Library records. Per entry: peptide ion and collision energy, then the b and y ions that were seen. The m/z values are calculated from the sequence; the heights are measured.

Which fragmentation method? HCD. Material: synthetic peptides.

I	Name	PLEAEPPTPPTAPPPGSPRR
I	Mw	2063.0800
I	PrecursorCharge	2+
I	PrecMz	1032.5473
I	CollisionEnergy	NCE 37
m/z	Int.	annotation
762.9177	999	y15++
863.4846	211	y8
175.1190	194	y1
340.1867	150	b3
615.3411	141	y12++
411.2238	136	b4
862.9576	122	y17++
540.2664	87	b5
211.1441	80	b2
1229.6749	79	y12
428.2728	65	y3
927.4789	60	y18++
1427.7754	60	y14

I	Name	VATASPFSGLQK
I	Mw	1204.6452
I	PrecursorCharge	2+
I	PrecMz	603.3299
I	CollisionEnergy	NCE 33
m/z	Int.	annotation
776.4301	999	y7
863.4622	641	y8
171.1128	413	b2
1035.5470	327	y10
934.4993	255	y9
388.7187	240	y7++
272.1605	185	b3
532.3090	163	y5
432.2347	150	y8++
679.3774	112	y6
1106.5841	98	y11
445.2769	94	y4
275.1714	77	y2
147.1128	61	y1
430.2296	36	b5
343.1976	33	b4
388.2554	32	y3
761.3828	14	b8
518.2771	9	y10++
340.1923	8	y6++

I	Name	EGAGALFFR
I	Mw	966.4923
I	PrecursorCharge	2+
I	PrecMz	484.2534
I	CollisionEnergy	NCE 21
m/z	Int.	annotation
469.2558	999	y3
582.3398	942	y4
322.1874	398	y2
710.3984	361	y6
653.3770	199	y5
187.0713	151	b2
175.1190	135	y1
781.4355	130	y7
258.1085	78	b3
355.7029	74	y6++
391.2214	67	y7++
386.1670	60	b5
838.4570	49	y8
327.1921	36	y5++